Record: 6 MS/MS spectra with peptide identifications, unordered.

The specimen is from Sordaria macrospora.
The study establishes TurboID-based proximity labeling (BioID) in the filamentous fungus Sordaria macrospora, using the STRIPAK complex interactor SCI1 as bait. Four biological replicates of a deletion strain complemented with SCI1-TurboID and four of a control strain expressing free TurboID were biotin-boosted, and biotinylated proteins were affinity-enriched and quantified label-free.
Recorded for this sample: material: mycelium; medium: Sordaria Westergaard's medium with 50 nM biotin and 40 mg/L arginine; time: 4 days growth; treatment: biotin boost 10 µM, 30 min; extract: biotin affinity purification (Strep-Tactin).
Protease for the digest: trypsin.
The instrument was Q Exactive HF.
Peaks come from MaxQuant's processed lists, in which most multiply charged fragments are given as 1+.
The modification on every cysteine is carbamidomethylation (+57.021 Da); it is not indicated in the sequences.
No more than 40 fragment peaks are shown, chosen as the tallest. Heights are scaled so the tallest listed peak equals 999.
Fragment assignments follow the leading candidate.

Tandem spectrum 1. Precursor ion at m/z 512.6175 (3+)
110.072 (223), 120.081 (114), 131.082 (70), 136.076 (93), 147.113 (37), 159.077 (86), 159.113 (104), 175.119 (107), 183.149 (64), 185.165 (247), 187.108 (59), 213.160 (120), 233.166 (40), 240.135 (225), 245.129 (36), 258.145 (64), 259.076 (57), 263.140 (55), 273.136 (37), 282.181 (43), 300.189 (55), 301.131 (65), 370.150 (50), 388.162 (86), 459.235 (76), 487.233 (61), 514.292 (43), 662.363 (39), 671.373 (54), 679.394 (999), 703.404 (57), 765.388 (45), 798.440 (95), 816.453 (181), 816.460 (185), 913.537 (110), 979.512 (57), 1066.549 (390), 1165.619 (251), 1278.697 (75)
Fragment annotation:
| m/z | ion |
|---|---|
| 175.119 | y1 +R |
| 679.394 | y5 |
| 816.453 | y6 +H |
| 979.512 | y7 +Y |
| 1066.549 | y8 +S |
| 1165.619 | y9 +V |
| 1278.697 | y10 +I |
| 159.077 | b2 +AS |
| 258.145 | b3 +V |
| 662.363 | y5-17 |
| 240.135 | b3-18 |
| 131.082 | a2 |
| 159.113 | internal SV-28 |
| 185.165 | internal VI-28 |
| 187.108 | internal SV |
| 213.160 | internal VI |
| 245.129 | internal PF |
| 273.136 | internal YH-28 |
| 301.131 | internal YH |
| 370.150 | internal SYH-18 |
| 388.162 | internal SYH |
| 487.233 | internal VSYH |
| 110.072 | imm(H) |
| 120.081 | imm(F) |
| 136.076 | imm(Y) |
Rank 1: ASVIVSYHPFIFR
Est. probability: 99%
Alternatives: none in contention
Formula: C75H110N18O17 | Calculated mass: 1534.8296 Da | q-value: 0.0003 | Order not shown by the fragments: A1-S2, P9-F12

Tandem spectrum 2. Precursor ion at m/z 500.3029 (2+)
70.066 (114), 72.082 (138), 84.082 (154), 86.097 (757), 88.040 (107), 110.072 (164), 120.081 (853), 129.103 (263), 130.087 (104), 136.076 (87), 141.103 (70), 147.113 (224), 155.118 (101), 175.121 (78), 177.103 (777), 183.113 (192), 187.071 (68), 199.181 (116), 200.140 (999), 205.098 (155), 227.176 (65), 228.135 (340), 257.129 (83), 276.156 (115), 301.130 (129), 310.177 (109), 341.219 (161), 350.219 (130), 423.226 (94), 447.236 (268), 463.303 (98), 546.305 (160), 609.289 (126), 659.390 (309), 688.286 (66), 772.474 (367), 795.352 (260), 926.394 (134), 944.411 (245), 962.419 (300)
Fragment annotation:
| m/z | ion |
|---|---|
| 147.113 | y1 +K |
| 310.177 | y2 +Y |
| 447.236 | y3 +H |
| 546.305 | y4 +V |
| 659.390 | y5 +L |
| 772.474 | y6 +L |
| 228.135 | b2 +NL |
| 341.219 | b3 +L |
| 129.103 | y1-18 |
| 130.087 | y1-17 |
| 200.140 | a2 |
| 199.181 | internal LL-28 |
| 227.176 | internal LL |
| 301.130 | internal HY |
| 350.219 | internal LVH |
| 463.303 | internal LLVH |
| 72.082 | imm(V) |
| 84.082 | imm(K-17) |
| 86.097 | imm(L/I) |
| 110.072 | imm(H) |
| 136.076 | imm(Y) |
Rank 1: NLLLVHYK
Est. probability: 99%
Alternatives: none in contention
Formula: C48H78N12O11 | Calculated mass: 998.5913 Da | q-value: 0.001 | Order not shown by the fragments: N1-L2

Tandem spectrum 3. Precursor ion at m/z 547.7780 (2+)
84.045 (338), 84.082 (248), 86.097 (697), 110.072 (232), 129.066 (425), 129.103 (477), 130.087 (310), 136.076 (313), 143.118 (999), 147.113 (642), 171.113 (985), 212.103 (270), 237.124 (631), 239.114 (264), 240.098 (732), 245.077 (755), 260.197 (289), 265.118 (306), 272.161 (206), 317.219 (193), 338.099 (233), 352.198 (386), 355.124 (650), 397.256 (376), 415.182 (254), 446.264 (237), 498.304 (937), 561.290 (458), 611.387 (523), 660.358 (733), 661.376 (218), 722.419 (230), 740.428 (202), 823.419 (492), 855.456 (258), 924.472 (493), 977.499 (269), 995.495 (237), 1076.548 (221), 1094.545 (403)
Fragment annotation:
| m/z | ion |
|---|---|
| 147.113 | y1 +K |
| 260.197 | y2 +I |
| 397.256 | y3 +H |
| 498.304 | y4 +T |
| 611.387 | y5 +I |
| 740.428 | y6 +E |
| 855.456 | y7 +D |
| 240.098 | b2 +[Gln->pyro-Glu]-QQ |
| 355.124 | b3 +D |
| 129.103 | y1-18 |
| 130.087 | y1-17 |
| 722.419 | y6-18 |
| 338.099 | b3-17 |
| 84.045 | a1 |
| 212.103 | a2 |
| 1094.545 | precursor |
| 239.114 | internal TH |
| 245.077 | internal DE |
| 352.198 | internal ITH |
| 84.082 | imm(K-17) |
| 86.097 | imm(L/I) |
| 110.072 | imm(H) |
Rank 1: [Gln->pyro-Glu]-QQDEITHIK
Est. probability: 99%
Alternatives: none in contention
Formula: C47H75N13O17 | Calculated mass: 1093.5404 Da | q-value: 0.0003 | Order not shown by the fragments: Q1-Q2

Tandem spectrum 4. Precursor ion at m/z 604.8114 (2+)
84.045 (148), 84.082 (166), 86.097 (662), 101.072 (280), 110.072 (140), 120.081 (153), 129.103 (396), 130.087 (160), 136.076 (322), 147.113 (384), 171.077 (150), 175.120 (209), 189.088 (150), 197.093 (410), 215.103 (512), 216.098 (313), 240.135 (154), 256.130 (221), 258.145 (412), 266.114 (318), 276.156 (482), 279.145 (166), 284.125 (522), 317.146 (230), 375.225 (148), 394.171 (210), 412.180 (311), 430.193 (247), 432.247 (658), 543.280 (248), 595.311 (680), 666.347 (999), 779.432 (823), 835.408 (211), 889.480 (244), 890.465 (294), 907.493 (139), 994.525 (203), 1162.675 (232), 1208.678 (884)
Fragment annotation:
| m/z | ion |
|---|---|
| 147.113 | y1 +K |
| 276.156 | y2 +E |
| 375.225 | y3 +V |
| 432.247 | y4 +G |
| 595.311 | y5 +Y |
| 666.347 | y6 +A |
| 779.432 | y7 +L |
| 907.493 | y8 +Q |
| 994.525 | y9 +S |
| 215.103 | b2 +[Acetyl]-AT |
| 430.193 | b4 +SQ |
| 543.280 | b5 +L |
| 129.103 | y1-18 |
| 130.087 | y1-17 |
| 258.145 | y2-18 |
| 889.480 | y8-18 |
| 890.465 | y8-17 |
| 197.093 | b2-18 |
| 284.125 | b3-18 |
| 412.180 | b4-18 |
| 171.077 | internal TS-18 |
| 189.088 | internal TS |
| 216.098 | internal SQ |
| 317.146 | internal TSQ |
| 84.045 | imm(E-18) |
| 84.082 | imm(K-17) |
| 86.097 | imm(L/I) |
| 101.072 | imm(Q) |
| 136.076 | imm(Y) |
Rank 1: [Acetyl]-ATSQLAYGVEK
Est. probability: 99%
Alternatives: none in contention
Formula: C53H85N13O19 | Calculated mass: 1207.6085 Da | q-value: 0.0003 | Order not shown by the fragments: A1-T2

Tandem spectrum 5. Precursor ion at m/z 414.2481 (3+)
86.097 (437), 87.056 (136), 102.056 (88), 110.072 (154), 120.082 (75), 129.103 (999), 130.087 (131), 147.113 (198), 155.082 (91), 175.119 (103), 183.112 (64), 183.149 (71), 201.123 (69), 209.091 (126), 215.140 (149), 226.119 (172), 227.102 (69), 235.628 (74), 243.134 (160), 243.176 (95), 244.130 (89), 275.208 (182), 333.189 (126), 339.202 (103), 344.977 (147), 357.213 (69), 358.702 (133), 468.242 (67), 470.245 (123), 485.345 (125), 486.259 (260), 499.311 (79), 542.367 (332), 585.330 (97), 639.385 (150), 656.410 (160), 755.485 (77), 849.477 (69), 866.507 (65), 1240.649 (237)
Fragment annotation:
| m/z | ion |
|---|---|
| 147.113 | y1 +K |
| 275.208 | y2 +K |
| 485.345 | y4 +PI |
| 243.176 | y4^2 |
| 542.367 | y5 +G |
| 656.410 | y6 +N |
| 755.485 | y7 +V |
| 499.311 | y9^2 +LE |
| 244.130 | b2 +DK |
| 357.213 | b3 +L |
| 486.259 | b4 +E |
| 585.330 | b5 +V |
| 129.103 | y1-18 |
| 130.087 | y1-17 |
| 639.385 | y6-17 |
| 866.507 | y8-18 |
| 226.119 | b2-18 |
| 227.102 | b2-17 |
| 339.202 | b3-18 |
| 468.242 | b4-18 |
| 155.082 | internal GP |
| 215.140 | internal LE-28 |
| 243.134 | internal LE |
| 86.097 | imm(L/I) |
| 87.056 | imm(N) |
| 102.056 | imm(E) |
Rank 1: DKLEVNGPIKK
Est. probability: 99%
Alternatives: none in contention
Formula: C55H97N15O17 | Calculated mass: 1239.7187 Da | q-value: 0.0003 | Order not shown by the fragments: D1-K2, P8-I9

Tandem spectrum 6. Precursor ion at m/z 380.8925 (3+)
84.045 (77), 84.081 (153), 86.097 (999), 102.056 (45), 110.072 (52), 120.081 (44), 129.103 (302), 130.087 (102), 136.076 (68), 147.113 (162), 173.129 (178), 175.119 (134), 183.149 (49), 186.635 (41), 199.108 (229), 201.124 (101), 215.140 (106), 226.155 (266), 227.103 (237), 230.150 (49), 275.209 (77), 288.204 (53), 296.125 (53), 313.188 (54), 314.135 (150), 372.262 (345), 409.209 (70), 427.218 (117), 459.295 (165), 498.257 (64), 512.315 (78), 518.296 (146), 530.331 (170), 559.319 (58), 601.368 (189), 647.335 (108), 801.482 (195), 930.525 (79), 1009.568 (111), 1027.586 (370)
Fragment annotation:
| m/z | ion |
|---|---|
| 147.113 | y1 +K |
| 275.209 | y2 +K |
| 372.262 | y3 +P |
| 186.635 | y3^2 |
| 459.295 | y4 +S |
| 230.150 | y4^2 |
| 530.331 | y5 +A |
| 601.368 | y6 +A |
| 801.482 | y8 +SL |
| 930.525 | y9 +E |
| 1027.586 | y10 +P |
| 427.218 | b4 |
| 129.103 | y1-18 |
| 130.087 | y1-17 |
| 512.315 | y5-18 |
| 1009.568 | y10-18 |
| 409.209 | b4-18 |
| 183.149 | a2 |
| 173.129 | internal SL-28 |
| 199.108 | internal PE-28 |
| 201.124 | internal SL |
| 226.155 | internal PK |
| 227.103 | internal PE |
| 296.125 | internal PES-18 |
| 313.188 | internal SPK |
| 314.135 | internal PES |
| 498.257 | internal PESLA |
| 84.045 | imm(E-18) |
| 84.081 | imm(K-17) |
| 86.097 | imm(L/I) |
| 102.056 | imm(E) |
Rank 1: LPESLAASPKK
Est. probability: 99%
Alternatives: none in contention
Formula: C51H89N13O16 | Calculated mass: 1139.6550 Da | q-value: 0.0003 | Order not shown by the fragments: none